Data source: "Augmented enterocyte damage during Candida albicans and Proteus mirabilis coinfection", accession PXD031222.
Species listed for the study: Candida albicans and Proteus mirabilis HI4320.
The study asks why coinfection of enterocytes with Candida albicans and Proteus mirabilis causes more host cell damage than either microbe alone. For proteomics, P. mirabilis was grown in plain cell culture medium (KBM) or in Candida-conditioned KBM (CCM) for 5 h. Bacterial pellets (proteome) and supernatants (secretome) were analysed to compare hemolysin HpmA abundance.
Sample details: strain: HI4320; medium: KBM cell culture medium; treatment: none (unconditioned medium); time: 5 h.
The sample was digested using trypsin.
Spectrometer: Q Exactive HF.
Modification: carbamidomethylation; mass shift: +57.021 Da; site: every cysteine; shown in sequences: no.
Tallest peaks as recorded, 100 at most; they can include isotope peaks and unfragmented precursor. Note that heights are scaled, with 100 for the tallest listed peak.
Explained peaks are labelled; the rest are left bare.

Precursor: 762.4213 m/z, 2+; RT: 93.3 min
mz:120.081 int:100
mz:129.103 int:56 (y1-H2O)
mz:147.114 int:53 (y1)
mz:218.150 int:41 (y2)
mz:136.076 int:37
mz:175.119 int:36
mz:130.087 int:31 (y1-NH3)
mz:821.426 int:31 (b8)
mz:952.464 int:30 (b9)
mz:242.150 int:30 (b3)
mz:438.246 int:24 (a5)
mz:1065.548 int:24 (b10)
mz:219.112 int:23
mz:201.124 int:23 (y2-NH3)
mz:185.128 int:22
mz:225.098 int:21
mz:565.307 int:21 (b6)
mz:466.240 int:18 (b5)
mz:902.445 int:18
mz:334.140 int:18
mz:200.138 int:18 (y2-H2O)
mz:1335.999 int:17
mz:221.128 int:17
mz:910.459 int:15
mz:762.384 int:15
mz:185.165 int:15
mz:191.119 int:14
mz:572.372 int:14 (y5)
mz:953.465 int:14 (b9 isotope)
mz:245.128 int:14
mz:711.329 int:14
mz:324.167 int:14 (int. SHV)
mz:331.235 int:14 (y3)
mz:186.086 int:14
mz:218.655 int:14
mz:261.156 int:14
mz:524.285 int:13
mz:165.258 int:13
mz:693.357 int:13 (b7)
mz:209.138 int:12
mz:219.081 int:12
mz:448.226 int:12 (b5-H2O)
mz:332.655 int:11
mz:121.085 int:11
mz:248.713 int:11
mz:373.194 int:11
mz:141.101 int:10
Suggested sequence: GALSHVQQMIQLAK (very strong, 99%)
Formula: C66H114N20O19S; Monoisotopic mass: 1522.8290 Da; Precursor mass error: -0.6 ppm; Source protein: Bifunctional protein HldE (hldE, B4EW46); Species: Proteus mirabilis; Stretches of unproven order: G1-L3, S4-H5